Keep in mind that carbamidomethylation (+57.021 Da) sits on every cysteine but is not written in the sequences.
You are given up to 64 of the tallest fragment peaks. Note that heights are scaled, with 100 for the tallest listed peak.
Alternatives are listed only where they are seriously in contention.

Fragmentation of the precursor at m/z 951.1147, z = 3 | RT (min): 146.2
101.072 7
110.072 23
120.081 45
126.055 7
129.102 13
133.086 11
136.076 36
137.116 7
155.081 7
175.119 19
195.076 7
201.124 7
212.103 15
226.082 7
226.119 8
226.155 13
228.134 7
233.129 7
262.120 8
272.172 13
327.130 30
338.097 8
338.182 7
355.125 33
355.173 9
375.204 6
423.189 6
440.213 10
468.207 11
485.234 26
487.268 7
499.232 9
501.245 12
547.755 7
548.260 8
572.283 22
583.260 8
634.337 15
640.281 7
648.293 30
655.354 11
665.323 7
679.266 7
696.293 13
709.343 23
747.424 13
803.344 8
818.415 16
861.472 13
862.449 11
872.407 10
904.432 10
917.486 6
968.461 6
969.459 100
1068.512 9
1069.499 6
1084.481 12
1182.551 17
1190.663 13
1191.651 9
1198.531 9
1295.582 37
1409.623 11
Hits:
  (pyro)-QNEINNPKFNFLNPNDPYHAYYR	99%
Mods: cyclisation to pyroglutamate on the N-terminus
Formula: C131H179N35O38
Monoisotopic mass: 2850.3150 Da
Precursor error: +2.5 ppm
Explained intensity: 73%
Bonds covered: 17 of 22
Source protein: Splicing factor 3A subunit 1 (SF3A1, Q15459)
Stretches of unproven order: Q1-N2, P7-F9, F11-L12
Peak assignments:
imm(Q) 101.07
imm(H) 110.07
imm(F) 120.08
imm(Y) 136.08
y1 175.12
internal NP 212.10
b2 226.08
internal PK 226.16
internal IN 228.13
internal FN 262.12
a3 327.13
b3-17 338.10
y2 338.18
b3 355.13
y5(2+) 355.17
internal NFL 375.20
a4 440.21
b4 468.21
y7(2+) 485.23
internal NPKF 487.27
y3 501.25
y4 572.28
b10-17(2+) 583.26
internal PKFNF 634.34
y10(2+) 648.29
b6-17 679.27
b6 696.29
y5 709.34
y6 872.41
y7 969.46
b9 1068.51
y8 1084.48
b10 1182.55
y9 1198.53
y10 1295.58
y11 1409.62

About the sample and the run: Biological source: Homo sapiens. Recorded for this sample: material: breast tumour tissue (FFPE) spiked with super-SILAC mix. enzyme=trypsin. Fragmentation was carried out by HCD.